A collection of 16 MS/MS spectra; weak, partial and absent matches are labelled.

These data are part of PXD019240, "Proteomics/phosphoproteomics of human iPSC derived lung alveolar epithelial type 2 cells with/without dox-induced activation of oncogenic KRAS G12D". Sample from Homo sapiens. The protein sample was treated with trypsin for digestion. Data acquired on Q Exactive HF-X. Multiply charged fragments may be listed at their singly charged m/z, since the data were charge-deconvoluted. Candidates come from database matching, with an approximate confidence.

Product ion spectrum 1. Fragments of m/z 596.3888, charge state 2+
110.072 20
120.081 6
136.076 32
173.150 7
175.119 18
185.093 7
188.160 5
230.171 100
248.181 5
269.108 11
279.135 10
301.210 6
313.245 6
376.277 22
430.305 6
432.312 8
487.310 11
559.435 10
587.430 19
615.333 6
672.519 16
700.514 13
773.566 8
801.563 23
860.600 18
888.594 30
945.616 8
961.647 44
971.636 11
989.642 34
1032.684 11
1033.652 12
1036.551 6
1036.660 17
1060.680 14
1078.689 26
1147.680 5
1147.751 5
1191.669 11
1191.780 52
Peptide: [TMT6plex]-K[TMT6plex]ITSTAL
Chance of being right: 75%
Neutral mass: 1190.763 Da
Peak annotations: 230.17: intact tag, 559.44: a1, 587.43: b1, 672.52: a2, 700.51: b2, 773.57: a3, 801.56: b3, 860.60: a4, 888.59: b4, 961.65: a5, 971.64: b5-18, 989.64: b5, 1032.68: a6, 1060.68: b6, 1191.78: parent

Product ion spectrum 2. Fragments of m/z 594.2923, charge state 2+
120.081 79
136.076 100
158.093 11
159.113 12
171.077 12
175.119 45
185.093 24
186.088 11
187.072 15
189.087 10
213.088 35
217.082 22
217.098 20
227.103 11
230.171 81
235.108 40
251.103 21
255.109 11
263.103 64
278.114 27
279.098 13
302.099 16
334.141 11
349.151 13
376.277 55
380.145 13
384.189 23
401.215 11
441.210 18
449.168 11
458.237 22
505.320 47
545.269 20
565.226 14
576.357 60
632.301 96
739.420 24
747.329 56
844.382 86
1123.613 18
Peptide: no peptide assigned
Neutral mass: 1186.570 Da

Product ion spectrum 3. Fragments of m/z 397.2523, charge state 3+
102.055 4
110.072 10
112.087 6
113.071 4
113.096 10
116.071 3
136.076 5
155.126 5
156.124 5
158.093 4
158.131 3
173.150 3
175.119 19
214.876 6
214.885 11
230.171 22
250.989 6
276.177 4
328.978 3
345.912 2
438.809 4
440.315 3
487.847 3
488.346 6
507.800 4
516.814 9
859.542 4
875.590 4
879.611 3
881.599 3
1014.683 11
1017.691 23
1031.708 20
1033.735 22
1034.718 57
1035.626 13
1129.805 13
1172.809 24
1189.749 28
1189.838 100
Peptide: unknown
Neutral mass: 1188.735 Da

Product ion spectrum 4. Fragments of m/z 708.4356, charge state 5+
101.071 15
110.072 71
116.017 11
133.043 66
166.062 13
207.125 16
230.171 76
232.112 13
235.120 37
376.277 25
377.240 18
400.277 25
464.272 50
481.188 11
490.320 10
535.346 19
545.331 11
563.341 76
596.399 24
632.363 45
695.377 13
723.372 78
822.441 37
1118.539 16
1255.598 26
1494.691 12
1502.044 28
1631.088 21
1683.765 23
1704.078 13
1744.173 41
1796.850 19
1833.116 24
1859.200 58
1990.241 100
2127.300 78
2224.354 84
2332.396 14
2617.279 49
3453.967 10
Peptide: [TMT6plex]-GIPVLVGLLDHPK[TMT6plex]K[TMT6plex]EVHLGAC[Carbamidomethyl]GALK[TMT6plex]
Chance of being right: 60%
Neutral mass: 3537.142 Da
Peak annotations: 110.07: immonium H, 133.04: immonium C(cam), 230.17: intact tag, 376.28: y1, 400.28: b2, 596.40: b4, 2332.40: y15

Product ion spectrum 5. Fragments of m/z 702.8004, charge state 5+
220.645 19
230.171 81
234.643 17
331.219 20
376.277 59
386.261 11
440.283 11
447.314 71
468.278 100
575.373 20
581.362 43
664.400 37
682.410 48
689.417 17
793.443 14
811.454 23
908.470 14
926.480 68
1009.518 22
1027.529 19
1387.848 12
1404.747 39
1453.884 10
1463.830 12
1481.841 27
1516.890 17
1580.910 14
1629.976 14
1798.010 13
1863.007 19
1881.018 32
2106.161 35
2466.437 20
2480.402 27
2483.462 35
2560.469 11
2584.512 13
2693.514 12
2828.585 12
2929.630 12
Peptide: [TMT6plex]-THLTEDTPK[TMT6plex]VNADIEK[TMT6plex]VNQNQAK[TMT6plex]
Chance of being right: 99%
PTMs: a TMT 6/10/11-plex tag on the N-terminus, a TMT 6/10/11-plex tag on K9, a TMT 6/10/11-plex tag on K16 and a TMT 6/10/11-plex tag on K23
Calculated mass: 3508.9661 Da
Mass error: -0.1 ppm
Protein match: Sterol-4-alpha-carboxylate 3-dehydrogenase, decarboxylating (NSDHL, Q15738)
Taxon: Homo sapiens
Neutral mass: 3508.966 Da
Peak annotations: 230.17: intact tag, 234.64: b2^2+, 331.22: b1, 376.28: y1, 440.28: a2, 447.31: y2, 468.28: b2, 575.37: y3, 581.36: b3, 664.40: b4-18, 682.41: b4, 689.42: y4, 793.44: b5-18, 811.45: b5, 908.47: b6-18, 926.48: b6, 1009.52: b7-18, 1027.53: b7, 1387.85: y8, 1463.83: b9-18, 1481.84: b9, 1516.89: y9, 1580.91: b10, 1629.98: y10, 1863.01: b13-18, 1881.02: b13, 2466.44: y16-17, 2480.40: b16, 2483.46: y16, 2584.51: y17, 2693.51: b18, 2828.59: y19, 2929.63: y20

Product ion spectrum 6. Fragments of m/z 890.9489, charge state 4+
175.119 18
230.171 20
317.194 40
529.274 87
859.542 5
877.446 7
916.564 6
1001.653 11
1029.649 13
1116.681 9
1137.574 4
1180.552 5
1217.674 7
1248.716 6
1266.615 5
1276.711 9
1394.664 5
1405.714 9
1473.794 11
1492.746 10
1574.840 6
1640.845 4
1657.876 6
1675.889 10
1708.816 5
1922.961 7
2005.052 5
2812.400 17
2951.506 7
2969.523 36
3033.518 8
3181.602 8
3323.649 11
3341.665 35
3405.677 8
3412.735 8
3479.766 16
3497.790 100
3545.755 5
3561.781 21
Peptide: [TMT6plex]-TNGK[TMT6plex]GISC[Carbamidomethyl]M[Oxidation]NTTLSESPFK[TMT6plex]C[Carbamidomethyl]DPDAAR
Chance of being right: 90%
PTMs: a TMT 6/10/11-plex tag on the N-terminus, a TMT 6/10/11-plex tag on K4, carbamidomethylation on C8, oxidation on M9, a TMT 6/10/11-plex tag on K19 and carbamidomethylation on C20
Calculated mass: 3559.7678 Da
Mass error: -0.4 ppm
Protein match: Inorganic pyrophosphatase (PPA1, Q15181)
Taxon: Homo sapiens
Neutral mass: 3559.766 Da
Peak annotations: 175.12: y1, 230.17: intact tag, 317.19: y3, 529.27: y5, 859.54: b4, 877.45: internal-PFK[TMT6plex]C[Carbamidomethyl]D, 916.56: b5, 1001.65: a6, 1029.65: b6, 1116.68: b7, 1248.72: a8, 1276.71: b8, 1405.71: y10, 1473.79: b10-64, 1492.75: y11, 1574.84: b11-64, 1675.89: b12-64, 1708.82: y13, 1922.96: y15, 2005.05: b15-64

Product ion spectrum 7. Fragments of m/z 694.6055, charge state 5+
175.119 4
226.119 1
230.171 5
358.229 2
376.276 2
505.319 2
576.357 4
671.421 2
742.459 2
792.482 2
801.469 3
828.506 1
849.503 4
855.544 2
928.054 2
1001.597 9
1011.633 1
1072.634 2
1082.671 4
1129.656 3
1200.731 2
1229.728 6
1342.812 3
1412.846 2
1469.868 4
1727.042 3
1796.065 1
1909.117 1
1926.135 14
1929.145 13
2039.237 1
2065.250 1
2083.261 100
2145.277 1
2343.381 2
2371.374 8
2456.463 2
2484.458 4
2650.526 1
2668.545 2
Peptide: [TMT6plex]-ITVEDSDK[TMT6plex]QLLK[TMT6plex]SPELPSPQAEK[TMT6plex]
Chance of being right: 90%
PTMs: a TMT 6/10/11-plex tag on the N-terminus, a TMT 6/10/11-plex tag on K8, a TMT 6/10/11-plex tag on K12 and a TMT 6/10/11-plex tag on K23
Calculated mass: 3467.9898 Da
Mass error: +0.4 ppm
Protein match: Mitochondrial disaggregase (CLPB, Q9H078)
Taxon: Homo sapiens
Neutral mass: 3467.991 Da
Peak annotations: 230.17: intact tag, 376.28: y1, 505.32: y2, 576.36: y3, 801.47: y5, 2145.28: b13, 2343.38: a15, 2371.37: b15, 2456.46: a16, 2484.46: b16, 2650.53: b18-18, 2668.55: b18

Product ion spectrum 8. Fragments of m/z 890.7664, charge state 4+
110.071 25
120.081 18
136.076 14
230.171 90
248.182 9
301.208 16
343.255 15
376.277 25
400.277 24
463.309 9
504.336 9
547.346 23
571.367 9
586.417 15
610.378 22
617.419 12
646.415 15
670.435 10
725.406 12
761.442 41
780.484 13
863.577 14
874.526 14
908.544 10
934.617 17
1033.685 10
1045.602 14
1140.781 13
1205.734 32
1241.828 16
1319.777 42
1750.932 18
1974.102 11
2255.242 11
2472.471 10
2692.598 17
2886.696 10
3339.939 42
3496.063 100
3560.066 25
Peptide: [TMT6plex]-LVEVIK[TMT6plex]TPM[Oxidation]TSQK[TMT6plex]TFESLVDFSK[TMT6plex]
Chance of being right: 90%
PTMs: a TMT 6/10/11-plex tag on the N-terminus, a TMT 6/10/11-plex tag on K6, oxidation on M9, a TMT 6/10/11-plex tag on K13 and a TMT 6/10/11-plex tag on K23
Calculated mass: 3559.0394 Da
Mass error: -0.8 ppm
Protein match: Hydroxyacyl-coenzyme A dehydrogenase, mitochondrial (HADH, Q16836)
Taxon: Homo sapiens
Neutral mass: 3559.036 Da
Peak annotations: 120.08: immonium F, 230.17: intact tag, 343.26: b1, 376.28: y1, 463.31: y2, 571.37: b3, 610.38: y3, 670.44: b4, 725.41: y4, 1140.78: b6, 1241.83: b7, 1974.10: y13, 2255.24: y16-64, 2472.47: b16-64, 2886.70: b20-64, 3560.07: parent

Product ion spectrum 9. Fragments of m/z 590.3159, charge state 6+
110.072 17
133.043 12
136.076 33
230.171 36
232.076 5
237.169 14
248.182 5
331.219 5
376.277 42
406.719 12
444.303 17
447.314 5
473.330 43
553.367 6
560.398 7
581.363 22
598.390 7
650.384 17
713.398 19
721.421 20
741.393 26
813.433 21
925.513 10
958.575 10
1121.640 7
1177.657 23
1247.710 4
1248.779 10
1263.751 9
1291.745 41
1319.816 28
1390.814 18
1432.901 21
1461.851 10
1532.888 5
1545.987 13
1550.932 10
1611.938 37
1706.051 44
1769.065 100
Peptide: [TMT6plex]-K[TMT6plex]EGGQYGLVAAC[Carbamidomethyl]AAGGQGHAM[Oxidation]IVEAYPK[TMT6plex]
Chance of being right: 90%
PTMs: a TMT 6/10/11-plex tag on the N-terminus, a TMT 6/10/11-plex tag on K1, carbamidomethylation on C12, oxidation on M21 and a TMT 6/10/11-plex tag on K28
Calculated mass: 3535.8524 Da
Mass error: -0.2 ppm
Protein match: Trifunctional enzyme subunit beta, mitochondrial (HADHB, P55084)
Taxon: Homo sapiens
Neutral mass: 3535.852 Da
Peak annotations: 110.07: immonium H, 133.04: immonium C(cam), 136.08: immonium Y, 230.17: intact tag, 237.17: y2^2+, 376.28: y1, 473.33: y2, 958.58: b5, 1121.64: b6, 1177.66: y8-18, 1263.75: a8, 1291.75: b8, 1390.81: b9, 1461.85: b10, 1532.89: b11

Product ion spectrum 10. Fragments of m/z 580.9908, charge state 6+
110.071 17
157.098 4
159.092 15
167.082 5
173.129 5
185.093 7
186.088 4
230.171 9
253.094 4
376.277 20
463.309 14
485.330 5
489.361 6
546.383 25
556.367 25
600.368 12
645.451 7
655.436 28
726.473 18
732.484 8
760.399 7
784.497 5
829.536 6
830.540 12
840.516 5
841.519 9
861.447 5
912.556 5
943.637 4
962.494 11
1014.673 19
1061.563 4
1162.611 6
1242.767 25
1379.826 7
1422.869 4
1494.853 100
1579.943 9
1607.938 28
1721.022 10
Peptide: [TMT6plex]-SK[TMT6plex]IVGAPMHDLLLWNNATVTTC[Carbamidomethyl]HSK[TMT6plex]
Chance of being right: 99%
PTMs: a TMT 6/10/11-plex tag on the N-terminus, a TMT 6/10/11-plex tag on K2, carbamidomethylation on C22 and a TMT 6/10/11-plex tag on K25
Calculated mass: 3479.8990 Da
Mass error: +0.6 ppm
Protein match: C-1-tetrahydrofolate synthase, cytoplasmic (MTHFD1, P11586)
Taxon: Homo sapiens
Neutral mass: 3479.901 Da
Peak annotations: 110.07: immonium H, 157.10: internal-VG, 159.09: immonium W, 186.09: internal-NA, 230.17: intact tag, 253.09: internal-HD, 376.28: y1, 463.31: y2, 556.37: b7^2+, 600.37: y3, 760.40: y4, 861.45: y5, 943.64: b5, 962.49: y6, 1014.67: b6, 1061.56: y7, 1162.61: y8, 1242.77: b8, 1379.83: b9, 1494.85: b10, 1579.94: a11, 1607.94: b11, 1721.02: b12

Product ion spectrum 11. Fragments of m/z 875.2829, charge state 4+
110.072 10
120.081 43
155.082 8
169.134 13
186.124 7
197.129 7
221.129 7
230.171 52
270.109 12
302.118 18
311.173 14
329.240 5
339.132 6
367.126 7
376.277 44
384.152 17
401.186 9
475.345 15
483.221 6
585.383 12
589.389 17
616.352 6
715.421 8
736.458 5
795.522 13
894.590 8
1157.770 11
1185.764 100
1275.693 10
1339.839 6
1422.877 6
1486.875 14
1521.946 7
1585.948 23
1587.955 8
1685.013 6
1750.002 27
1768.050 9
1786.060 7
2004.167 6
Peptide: [TMT6plex]-LLEPLVTQVTTLVNTNSK[TMT6plex]GPSNK[TMT6plex]K[TMT6plex]
Chance of being right: 60%
Neutral mass: 3497.102 Da
Peak annotations: 230.17: intact tag, 376.28: y1, 585.38: b3, 795.52: b5, 894.59: b6

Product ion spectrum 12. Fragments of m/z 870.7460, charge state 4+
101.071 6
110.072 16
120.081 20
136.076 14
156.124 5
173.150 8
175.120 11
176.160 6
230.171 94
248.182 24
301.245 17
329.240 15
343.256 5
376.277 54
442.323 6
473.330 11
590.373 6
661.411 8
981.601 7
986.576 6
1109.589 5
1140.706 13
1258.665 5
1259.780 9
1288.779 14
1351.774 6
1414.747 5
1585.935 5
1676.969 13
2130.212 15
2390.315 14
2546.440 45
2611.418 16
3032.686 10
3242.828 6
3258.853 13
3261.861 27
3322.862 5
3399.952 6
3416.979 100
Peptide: [TMT6plex]-VLM[Oxidation]EK[TMT6plex]EFPGFLENQK[TMT6plex]DPLAVDK[TMT6plex]
Chance of being right: 90%
PTMs: a TMT 6/10/11-plex tag on the N-terminus, oxidation on M3, a TMT 6/10/11-plex tag on K5, a TMT 6/10/11-plex tag on K15 and a TMT 6/10/11-plex tag on K22
Calculated mass: 3478.9557 Da
Mass error: -0.2 ppm
Protein match: Protein S100-A10 (S100A10, P60903)
Taxon: Homo sapiens
Neutral mass: 3478.955 Da
Peak annotations: 101.07: immonium Q, 120.08: immonium F, 230.17: intact tag, 301.25: a1, 329.24: b1, 376.28: y1, 442.32: b2, 590.37: y3, 661.41: y4, 986.58: y7, 1140.71: b6-64, 1351.77: b7, 1585.94: y10

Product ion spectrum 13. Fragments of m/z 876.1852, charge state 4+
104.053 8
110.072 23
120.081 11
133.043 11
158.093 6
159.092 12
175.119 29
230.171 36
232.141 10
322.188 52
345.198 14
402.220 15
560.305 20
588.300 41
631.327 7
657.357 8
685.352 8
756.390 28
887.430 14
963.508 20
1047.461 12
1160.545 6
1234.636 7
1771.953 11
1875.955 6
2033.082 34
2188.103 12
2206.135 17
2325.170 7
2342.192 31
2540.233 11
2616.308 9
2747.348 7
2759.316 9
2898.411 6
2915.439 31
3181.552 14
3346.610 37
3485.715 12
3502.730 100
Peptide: [TMT6plex]-DGWPAMC[Carbamidomethyl]IHGDK[TMT6plex]SQPERDWVLNEFR
Chance of being right: 99%
PTMs: a TMT 6/10/11-plex tag on the N-terminus, carbamidomethylation on C7 and a TMT 6/10/11-plex tag on K12
Calculated mass: 3500.7124 Da
Mass error: -0.2 ppm
Protein match: Probable ATP-dependent RNA helicase DDX17 (DDX17, Q92841)
Taxon: Homo sapiens
Neutral mass: 3500.712 Da
Peak annotations: 104.05: immonium M, 110.07: immonium H, 120.08: immonium F, 133.04: immonium C(cam), 158.09: y1-17, 159.09: immonium W, 175.12: y1, 230.17: intact tag, 322.19: y2, 345.20: b1, 402.22: b2, 560.31: a3, 588.30: b3, 657.36: a4, 685.35: b4, 756.39: b5, 887.43: b6, 963.51: y7, 1047.46: b7, 1160.55: b8, 1234.64: y9, 2033.08: y14, 2188.10: y16-17, 2325.17: y17-17, 2342.19: y17

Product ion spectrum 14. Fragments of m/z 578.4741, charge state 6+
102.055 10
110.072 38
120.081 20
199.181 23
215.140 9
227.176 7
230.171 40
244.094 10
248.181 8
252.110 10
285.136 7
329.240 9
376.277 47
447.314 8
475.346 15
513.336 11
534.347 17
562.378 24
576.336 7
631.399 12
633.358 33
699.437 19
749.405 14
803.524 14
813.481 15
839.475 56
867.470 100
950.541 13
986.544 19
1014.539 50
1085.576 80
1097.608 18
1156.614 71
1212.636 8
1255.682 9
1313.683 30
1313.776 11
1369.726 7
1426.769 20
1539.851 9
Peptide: [TMT6plex]-QFAGPHFAAVNSNNEIIITDFHNHSVK[TMT6plex]
Chance of being right: 99%
PTMs: a TMT 6/10/11-plex tag on the N-terminus and a TMT 6/10/11-plex tag on K27
Calculated mass: 3464.7995 Da
Mass error: +0.4 ppm
Protein match: Tripartite motif-containing protein 2 (TRIM2, Q9C040)
Taxon: Homo sapiens
Neutral mass: 3464.801 Da
Peak annotations: 102.06: immonium E, 110.07: immonium H, 120.08: immonium F, 199.18: internal-II-28, 215.14: internal-IT, 227.18: internal-II, 230.17: intact tag, 244.09: internal-NE, 252.11: internal-HN, 285.14: internal-HF, 376.28: y1, 475.35: y2, 562.38: y3, 576.34: b3, 633.36: b4, 699.44: y4, 813.48: y5, 839.48: a6, 867.47: b6, 950.54: y6, 986.54: a7, 1014.54: b7, 1085.58: b8, 1097.61: y7, 1156.61: b9, 1212.64: y8, 1255.68: b10, 1313.68: y9, 1369.73: b11, 1426.77: y10, 1539.85: y11

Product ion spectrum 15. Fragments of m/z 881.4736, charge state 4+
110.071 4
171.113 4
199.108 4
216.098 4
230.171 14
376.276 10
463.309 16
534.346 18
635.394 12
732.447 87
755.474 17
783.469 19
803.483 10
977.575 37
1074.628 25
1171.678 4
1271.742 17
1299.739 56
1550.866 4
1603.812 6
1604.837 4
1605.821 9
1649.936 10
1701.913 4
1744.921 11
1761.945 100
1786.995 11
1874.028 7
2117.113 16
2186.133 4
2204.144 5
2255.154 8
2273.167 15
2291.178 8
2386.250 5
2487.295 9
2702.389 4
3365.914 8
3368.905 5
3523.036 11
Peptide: [TMT6plex]-NRPSVPPPPQPPGVHSAGDSSLTNTAPTASK[TMT6plex]
Chance of being right: 99%
PTMs: a TMT 6/10/11-plex tag on the N-terminus and a TMT 6/10/11-plex tag on K31
Calculated mass: 3521.8632 Da
Mass error: +0.6 ppm
Protein match: Rho GTPase-activating protein 17 (ARHGAP17, Q68EM7)
Taxon: Homo sapiens
Neutral mass: 3521.865 Da
Peak annotations: 110.07: immonium H, 171.11: internal-PT-28, 199.11: internal-PT, 216.10: internal-TN, 230.17: intact tag, 376.28: y1, 463.31: y2, 534.35: y3, 635.39: y4, 732.45: y5, 755.47: a5, 783.47: b5, 803.48: y6, 977.58: b7, 1074.63: b8, 1171.68: b9, 1271.74: a10, 1299.74: b10, 1550.87: b13, 1649.94: b14, 1761.95: parent^2+, 1787.00: b15, 1874.03: b16, 2117.11: b19, 2186.13: b20-18, 2204.14: b20, 2273.17: b21-18, 2291.18: b21, 2386.25: b22-18, 2487.30: b23-18, 2702.39: b25-18

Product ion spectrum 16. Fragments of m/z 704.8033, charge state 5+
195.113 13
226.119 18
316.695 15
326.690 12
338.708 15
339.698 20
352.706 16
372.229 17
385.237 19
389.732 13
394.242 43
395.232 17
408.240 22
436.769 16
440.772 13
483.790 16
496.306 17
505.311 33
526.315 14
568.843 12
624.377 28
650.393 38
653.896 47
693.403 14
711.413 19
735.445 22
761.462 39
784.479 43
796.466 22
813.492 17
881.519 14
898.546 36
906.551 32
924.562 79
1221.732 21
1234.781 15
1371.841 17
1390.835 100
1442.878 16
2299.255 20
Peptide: [TMT6plex]-NVLLDPQLVPGGGASEMAVAHALTEK[TMT6plex]SK[TMT6plex]
Chance of being right: 60%
Neutral mass: 3518.980 Da
Peak annotations: 784.48: b5, 1234.78: y7, 1371.84: y8, 1442.88: y9, 2299.26: y19